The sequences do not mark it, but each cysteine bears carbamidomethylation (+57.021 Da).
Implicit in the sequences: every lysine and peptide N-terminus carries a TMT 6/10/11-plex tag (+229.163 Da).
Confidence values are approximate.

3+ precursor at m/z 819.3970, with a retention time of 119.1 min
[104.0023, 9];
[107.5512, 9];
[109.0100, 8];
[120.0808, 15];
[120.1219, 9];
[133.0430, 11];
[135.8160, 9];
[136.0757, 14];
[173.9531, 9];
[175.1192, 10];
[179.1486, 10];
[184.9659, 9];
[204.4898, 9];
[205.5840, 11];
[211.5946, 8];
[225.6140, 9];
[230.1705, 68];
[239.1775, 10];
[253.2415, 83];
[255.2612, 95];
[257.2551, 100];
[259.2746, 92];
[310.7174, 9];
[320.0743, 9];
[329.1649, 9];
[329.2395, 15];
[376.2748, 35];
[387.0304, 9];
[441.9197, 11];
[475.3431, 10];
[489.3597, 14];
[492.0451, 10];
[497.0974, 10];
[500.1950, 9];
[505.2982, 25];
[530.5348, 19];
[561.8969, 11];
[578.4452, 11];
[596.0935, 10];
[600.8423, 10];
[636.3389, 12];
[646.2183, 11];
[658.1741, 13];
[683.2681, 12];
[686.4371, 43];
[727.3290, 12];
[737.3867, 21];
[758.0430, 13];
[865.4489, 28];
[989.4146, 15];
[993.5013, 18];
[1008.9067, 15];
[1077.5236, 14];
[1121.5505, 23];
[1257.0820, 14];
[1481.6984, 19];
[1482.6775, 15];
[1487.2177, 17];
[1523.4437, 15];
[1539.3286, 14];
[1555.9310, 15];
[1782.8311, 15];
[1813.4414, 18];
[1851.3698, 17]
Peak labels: [(120.0808, "imm. F"), (133.0430, "imm. C(cam)"), (230.1705, "intact tag"), (376.2748, "y1"), (475.3431, "y2"), (505.2982, "b2"), (636.3389, "b3"), (686.4371, "y4"), (737.3867, "b4"), (865.4489, "b5"), (993.5013, "b6"), (1121.5505, "b7")]
Rank 1: FQMTQQQVCDDCPNVK
Estimated probability: 0.99
Calculated mass: 2455.1700 Da; Precursor error: -0.3 ppm; Bond coverage: 9 of 15; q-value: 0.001; From protein: DnaJ homolog subfamily B member 11 (MGAL_10B002755, A0A8B6DP55); Neutral mass: 2455.169 Da; Stretches of unproven order: F1-Q2, V8-C12, P13-N14

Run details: The sample under study is from Mytilus galloprovincialis. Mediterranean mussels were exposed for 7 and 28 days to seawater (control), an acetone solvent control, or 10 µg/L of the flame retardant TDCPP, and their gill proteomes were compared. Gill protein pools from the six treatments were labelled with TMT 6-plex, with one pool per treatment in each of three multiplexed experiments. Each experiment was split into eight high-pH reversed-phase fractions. Recorded for this sample: run type: fraction series; material: gills; mixed conditions: control, solvent control (acetone) and TDCPP 10 µg/L at 7 and 28 days; extract: high pH reversed-phase peptide fraction; fraction: fraction 4. The protease used was trypsin. MS used: LTQ Orbitrap Elite.